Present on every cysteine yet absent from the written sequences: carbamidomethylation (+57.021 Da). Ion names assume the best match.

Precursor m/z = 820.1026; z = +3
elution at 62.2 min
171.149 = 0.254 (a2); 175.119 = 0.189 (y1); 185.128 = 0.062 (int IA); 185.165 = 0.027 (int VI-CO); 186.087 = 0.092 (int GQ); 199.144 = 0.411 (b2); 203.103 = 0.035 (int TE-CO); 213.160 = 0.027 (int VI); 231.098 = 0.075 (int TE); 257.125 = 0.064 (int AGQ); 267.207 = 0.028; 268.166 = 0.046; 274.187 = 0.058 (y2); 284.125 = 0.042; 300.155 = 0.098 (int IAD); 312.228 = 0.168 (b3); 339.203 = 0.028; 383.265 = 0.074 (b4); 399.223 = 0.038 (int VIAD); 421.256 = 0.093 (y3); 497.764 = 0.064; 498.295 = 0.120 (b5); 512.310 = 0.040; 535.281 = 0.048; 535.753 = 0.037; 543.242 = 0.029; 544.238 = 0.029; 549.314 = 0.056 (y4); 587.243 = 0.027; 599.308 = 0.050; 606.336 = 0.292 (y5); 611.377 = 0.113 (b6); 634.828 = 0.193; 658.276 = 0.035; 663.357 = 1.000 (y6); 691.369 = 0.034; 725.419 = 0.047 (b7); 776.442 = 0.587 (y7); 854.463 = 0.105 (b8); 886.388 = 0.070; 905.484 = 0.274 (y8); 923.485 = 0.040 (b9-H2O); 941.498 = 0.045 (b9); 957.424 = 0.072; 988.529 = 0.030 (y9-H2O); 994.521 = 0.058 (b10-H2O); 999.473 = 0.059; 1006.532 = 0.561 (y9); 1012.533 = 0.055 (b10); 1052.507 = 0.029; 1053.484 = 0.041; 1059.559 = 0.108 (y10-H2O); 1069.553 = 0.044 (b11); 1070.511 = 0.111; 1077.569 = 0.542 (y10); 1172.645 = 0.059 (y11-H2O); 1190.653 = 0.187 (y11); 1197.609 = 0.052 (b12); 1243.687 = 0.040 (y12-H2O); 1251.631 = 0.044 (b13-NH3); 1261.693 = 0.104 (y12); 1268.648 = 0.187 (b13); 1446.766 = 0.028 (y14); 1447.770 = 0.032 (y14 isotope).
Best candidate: VVIADLNESAGQALATELGGQFVR, probability 99%
Elemental formula: C107H176N30O36 | Calculated monoisotopic mass: 2457.2864 Da | Share of listed intensity explained: 86% | Bonds covered: 22 of 23 | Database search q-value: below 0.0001 | Source protein: 3-hydroxyacyl-CoA dehydrogenase (H16_A0602, Q0KE21) | Location: 32-55 | Measured neutral mass: 2457.286 Da

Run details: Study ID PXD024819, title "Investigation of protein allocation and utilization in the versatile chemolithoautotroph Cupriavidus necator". Organism of origin: Cupriavidus necator H16. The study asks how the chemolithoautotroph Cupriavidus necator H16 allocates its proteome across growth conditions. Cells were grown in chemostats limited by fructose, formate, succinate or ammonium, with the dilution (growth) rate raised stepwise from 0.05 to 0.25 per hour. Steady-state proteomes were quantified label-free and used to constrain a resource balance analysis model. Sample details: strain: H16 (DSM 428); genome: GCA_000009285.2; material: whole cells; setting: chemostat steady state; medium: minimal medium, ammonium limitation (fructose carbon source); dilution rate: 0.20 per hour. The proteins had been digested by trypsin. The instrument in this experiment was Q Exactive HF; ions were fragmented by HCD.